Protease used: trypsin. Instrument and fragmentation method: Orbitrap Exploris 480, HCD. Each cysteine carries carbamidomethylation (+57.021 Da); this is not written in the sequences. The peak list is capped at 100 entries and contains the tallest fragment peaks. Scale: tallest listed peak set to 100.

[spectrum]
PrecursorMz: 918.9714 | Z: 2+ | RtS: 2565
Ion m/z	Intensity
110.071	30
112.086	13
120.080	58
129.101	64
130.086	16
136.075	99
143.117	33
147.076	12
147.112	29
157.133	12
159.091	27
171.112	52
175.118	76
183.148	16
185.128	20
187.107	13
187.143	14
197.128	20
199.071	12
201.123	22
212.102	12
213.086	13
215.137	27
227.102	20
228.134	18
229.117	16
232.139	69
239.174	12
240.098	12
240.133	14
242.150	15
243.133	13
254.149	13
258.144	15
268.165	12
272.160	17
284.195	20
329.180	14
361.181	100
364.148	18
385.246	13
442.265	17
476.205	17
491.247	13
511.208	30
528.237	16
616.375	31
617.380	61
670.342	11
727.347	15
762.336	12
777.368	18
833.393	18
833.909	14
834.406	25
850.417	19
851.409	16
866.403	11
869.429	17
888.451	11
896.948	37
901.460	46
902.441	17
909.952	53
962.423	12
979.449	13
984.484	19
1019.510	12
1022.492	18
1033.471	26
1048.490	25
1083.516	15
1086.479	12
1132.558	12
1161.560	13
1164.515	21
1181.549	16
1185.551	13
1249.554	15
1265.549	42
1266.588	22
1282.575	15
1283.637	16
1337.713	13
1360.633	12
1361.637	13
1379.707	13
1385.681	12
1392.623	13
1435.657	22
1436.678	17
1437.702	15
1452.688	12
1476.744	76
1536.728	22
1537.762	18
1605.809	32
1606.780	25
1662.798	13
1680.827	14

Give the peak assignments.
361.181 y(3)
1476.744 b(14)
175.118 y(1)
232.139 y(2)
120.080 imm(F)
909.952 precursor-H2O^2
171.112 b(2)
1265.549 y(11)-NH3
143.117 a(2)
1605.809 b(15)
1033.471 y(9)-NH3
834.406 y(15)^2 isotope
1435.657 y(13)-NH3
1536.728 y(14)-NH3
1164.515 y(10)-NH3
284.195 b(3)
850.417 y(7)
777.368 y(14)^2
833.393 y(7)-NH3
869.429 y(16)^2
442.265 b(5)
476.205 y(4)
272.160 internal LTG
1181.549 y(10)
1282.575 y(11)
833.909 y(15)^2
112.086 imm(R-NH3)
979.449 y(8)
254.149 internal LTG-H2O
1662.798 b(16)
385.246 b(4)
962.423 y(8)-NH3
1452.688 y(13)

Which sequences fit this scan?
* VALTGLTMAEAFRDEGR (0.99)

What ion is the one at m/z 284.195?
For m/z 284.195, the assignment is b(3): the first 3 residues (VAL), charge 1+.

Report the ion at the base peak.
Ion y(3) is the peak at m/z 361.181: the last 3 residues (EGR), charge 1+.

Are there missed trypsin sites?
1 altogether: after R13.